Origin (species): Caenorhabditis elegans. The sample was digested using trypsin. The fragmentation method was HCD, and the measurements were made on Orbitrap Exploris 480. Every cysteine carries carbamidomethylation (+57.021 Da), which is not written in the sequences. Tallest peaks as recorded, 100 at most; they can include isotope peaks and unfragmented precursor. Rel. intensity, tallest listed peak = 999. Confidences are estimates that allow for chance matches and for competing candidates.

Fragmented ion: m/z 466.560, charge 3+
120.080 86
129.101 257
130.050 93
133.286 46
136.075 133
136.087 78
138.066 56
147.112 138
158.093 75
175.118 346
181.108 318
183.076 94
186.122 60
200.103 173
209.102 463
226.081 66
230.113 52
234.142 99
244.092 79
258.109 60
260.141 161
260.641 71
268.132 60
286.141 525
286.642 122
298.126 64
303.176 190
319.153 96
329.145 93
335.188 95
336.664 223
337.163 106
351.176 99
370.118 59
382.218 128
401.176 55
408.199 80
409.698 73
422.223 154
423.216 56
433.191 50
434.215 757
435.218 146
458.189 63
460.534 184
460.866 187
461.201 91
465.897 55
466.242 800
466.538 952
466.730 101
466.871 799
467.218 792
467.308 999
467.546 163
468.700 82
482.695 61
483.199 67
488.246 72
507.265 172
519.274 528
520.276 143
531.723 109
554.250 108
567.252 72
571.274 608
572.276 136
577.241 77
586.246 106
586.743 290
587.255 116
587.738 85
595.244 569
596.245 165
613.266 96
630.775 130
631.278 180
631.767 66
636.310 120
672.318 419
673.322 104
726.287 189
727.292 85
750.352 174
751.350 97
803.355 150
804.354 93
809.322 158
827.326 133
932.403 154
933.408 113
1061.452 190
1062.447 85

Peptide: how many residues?
The peptide is 13 residues long.

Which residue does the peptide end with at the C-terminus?
Residue: lysine (K).

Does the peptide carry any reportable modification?
The answer is no.

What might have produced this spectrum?
NVHGVENEPSTSK [99%]

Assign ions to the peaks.
y1 147.11, y2 234.14, y3 335.19, y4 422.22, y5 519.27, y5²⁺ 260.14, b3 351.18, b4 408.20, b5 507.27, b6 636.31, b7 750.35, y1-H2O 129.10, a2 186.12, y5²⁺ isotope 260.64, y5 isotope 520.28, b7 isotope 751.35

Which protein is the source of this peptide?
SWIM-type domain-containing protein (ebax-1, Q21875), residues 752 to 764.

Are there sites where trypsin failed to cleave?
None present.

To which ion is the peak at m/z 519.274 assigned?
m/z 519.274 is identified as y5, representing the last 5 residues (PSTSK), charge 1+.

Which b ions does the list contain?
b3, b4, b5, b6 and b7.